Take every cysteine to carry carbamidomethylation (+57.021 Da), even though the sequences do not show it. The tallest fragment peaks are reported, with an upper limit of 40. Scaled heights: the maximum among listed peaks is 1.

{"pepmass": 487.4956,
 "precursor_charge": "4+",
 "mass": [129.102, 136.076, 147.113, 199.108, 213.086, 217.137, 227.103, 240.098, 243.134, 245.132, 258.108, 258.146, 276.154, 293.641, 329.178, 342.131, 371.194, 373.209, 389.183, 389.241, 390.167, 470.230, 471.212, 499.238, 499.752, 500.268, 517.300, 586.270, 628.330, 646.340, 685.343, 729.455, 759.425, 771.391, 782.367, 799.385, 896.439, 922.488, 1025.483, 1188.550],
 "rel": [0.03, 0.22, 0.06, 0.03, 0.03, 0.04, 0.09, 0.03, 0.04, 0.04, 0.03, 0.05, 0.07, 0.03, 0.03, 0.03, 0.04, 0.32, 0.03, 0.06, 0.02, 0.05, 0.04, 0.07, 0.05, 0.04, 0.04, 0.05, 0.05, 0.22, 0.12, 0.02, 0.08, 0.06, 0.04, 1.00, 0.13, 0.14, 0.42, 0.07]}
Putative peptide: HRYEVNPEYIEQLEK
P(correct): 99%
Mods: none; Molecular formula: C87H131N23O28; Theoretical neutral mass: 1945.9534 Da; Explained intensity: 81%; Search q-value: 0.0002; Protein: CTP synthase (LOC113507725, A0A7E5X1B5); Species: Trichoplusia ni; Order taken from the database: H1-E4
Peaks accounted for: 799.39 = b6; 1025.48 = b8; 136.08 = immonium Y; 646.34 = y5; 922.49 = y7; 896.44 = b7; 685.34 = b5; 227.10 = int. PE; 759.43 = y6; 1188.55 = b9; 276.15 = y2; 147.11 = y1; 771.39 = a6; 389.24 = y3; 628.33 = y5-H2O; 258.15 = y2-H2O; 586.27 = b4; 517.30 = y4; 500.27 = y4-NH3; 371.19 = int. IEQ; 243.13 = int. IE; 782.37 = b6-NH3; 129.10 = y1-H2O; 293.64 = b4(2+); 199.11 = int. PE-CO; 258.11 = int. EQ; 240.10 = int. EQ-H2O; 390.17 = int. PEY

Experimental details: Organisms in this study: Spodoptera frugiperda and Trichoplusia ni. Experimental condition: strain: High Five; material: cells; extract: tryptic peptides, high pH reversed-phase prefractionated; method: MaxQuant Andromeda peak list, HCD FTMS. Digest: trypsin. Peaks come from MaxQuant's processed lists, in which most multiply charged fragments are given as 1+.